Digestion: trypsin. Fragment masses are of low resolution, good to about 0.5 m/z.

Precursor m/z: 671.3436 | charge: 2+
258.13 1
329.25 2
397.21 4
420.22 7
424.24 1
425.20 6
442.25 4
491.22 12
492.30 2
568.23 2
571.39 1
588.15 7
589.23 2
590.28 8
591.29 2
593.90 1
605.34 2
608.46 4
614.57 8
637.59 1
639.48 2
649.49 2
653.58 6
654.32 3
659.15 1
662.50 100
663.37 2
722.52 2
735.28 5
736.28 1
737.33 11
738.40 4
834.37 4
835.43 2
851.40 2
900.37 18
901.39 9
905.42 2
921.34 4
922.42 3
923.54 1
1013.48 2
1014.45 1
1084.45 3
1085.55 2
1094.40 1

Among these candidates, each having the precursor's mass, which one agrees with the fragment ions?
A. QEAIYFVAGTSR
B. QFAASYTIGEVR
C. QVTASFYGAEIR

Chosen: A (QEAIYFVAGTSR).

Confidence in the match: 99%
Fragment matches:
  420.22 y_4
  491.22 y_5
  590.28 y_6
  737.33 y_7
  900.37 y_8
  1013.48 y_9
  1084.45 y_10
  329.25 b_3
  442.25 b_4
  851.40 b_7
  922.42 b_8
  425.20 b_4-NH3
  588.15 b_5-NH3
  735.28 b_6-NH3
  834.37 b_7-NH3
  905.42 b_8-NH3
  662.50 prec-H2O++
  492.30 y_5 isotope
  589.23 b_5-NH3 isotope
  591.29 y_6 isotope
  736.28 b_6-NH3 isotope
  738.40 y_7 isotope
  835.43 b_7-NH3 isotope
  901.39 y_8 isotope
  923.54 b_8 isotope
  1014.45 y_9 isotope
  1085.55 y_10 isotope